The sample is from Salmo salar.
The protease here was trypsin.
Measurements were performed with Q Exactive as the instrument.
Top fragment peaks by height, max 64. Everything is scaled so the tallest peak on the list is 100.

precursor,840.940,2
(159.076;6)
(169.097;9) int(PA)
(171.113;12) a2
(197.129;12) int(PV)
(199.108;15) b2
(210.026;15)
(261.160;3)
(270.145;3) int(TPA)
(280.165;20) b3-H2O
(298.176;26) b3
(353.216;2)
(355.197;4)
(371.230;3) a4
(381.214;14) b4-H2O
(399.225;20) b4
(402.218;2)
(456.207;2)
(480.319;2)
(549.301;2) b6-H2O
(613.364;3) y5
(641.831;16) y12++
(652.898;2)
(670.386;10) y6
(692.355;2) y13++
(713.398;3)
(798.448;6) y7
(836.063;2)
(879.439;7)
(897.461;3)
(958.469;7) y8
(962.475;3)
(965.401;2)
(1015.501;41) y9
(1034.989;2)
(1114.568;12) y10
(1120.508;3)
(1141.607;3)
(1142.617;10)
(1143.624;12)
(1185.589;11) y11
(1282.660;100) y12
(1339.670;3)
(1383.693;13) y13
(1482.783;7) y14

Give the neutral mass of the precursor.
It is 1679.865 Da, since (m/z − 1.00728) × 2 gives that value.

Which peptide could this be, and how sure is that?
- TPVTPAVGC[+57.0215]QGPEVLR, almost certain